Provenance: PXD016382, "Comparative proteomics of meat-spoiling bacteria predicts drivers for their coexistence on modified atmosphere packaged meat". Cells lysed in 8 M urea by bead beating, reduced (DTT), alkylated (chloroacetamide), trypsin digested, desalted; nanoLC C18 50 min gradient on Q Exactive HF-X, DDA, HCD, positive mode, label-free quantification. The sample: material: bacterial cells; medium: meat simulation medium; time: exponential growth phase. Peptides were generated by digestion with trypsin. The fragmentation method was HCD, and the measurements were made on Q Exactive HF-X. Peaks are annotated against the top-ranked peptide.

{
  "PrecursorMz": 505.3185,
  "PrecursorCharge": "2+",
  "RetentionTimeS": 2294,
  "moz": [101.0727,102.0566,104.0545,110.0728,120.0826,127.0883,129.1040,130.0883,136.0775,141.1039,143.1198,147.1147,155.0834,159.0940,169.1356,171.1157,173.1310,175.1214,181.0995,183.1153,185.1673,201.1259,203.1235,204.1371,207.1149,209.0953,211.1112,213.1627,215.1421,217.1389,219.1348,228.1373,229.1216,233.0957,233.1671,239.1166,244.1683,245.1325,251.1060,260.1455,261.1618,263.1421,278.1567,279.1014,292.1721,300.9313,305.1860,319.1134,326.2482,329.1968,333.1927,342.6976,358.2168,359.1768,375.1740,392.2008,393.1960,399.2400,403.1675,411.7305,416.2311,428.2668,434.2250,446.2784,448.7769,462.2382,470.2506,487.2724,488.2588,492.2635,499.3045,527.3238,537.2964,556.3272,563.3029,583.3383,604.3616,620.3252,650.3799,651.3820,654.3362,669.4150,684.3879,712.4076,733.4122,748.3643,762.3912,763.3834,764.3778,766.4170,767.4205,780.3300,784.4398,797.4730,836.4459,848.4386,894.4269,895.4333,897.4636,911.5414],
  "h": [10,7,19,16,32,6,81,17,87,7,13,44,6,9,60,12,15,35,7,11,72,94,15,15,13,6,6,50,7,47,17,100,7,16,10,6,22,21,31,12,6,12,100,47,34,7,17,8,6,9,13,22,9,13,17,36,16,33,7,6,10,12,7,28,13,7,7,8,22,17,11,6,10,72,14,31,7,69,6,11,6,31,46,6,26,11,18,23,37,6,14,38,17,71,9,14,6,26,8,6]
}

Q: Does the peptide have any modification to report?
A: None to report.

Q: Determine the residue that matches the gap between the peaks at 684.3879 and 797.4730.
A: The gap equals 113.0851 and corresponds to leucine or isoleucine (L/I), which has a residue mass of 113.0841.

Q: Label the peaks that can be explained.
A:
110.07,imm(H)
175.12,y1+
185.17,a2+
213.16,b2+
292.17,y5++
326.25,b3+
333.19,y3+
342.70,y6++
399.24,y7++
428.27,y4-H2O+
446.28,y4+
448.78,y8++
583.34,y5+
684.39,y6+
797.47,y7+

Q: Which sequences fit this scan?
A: LVLTHLSAR 0.99

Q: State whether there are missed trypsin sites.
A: No site was missed.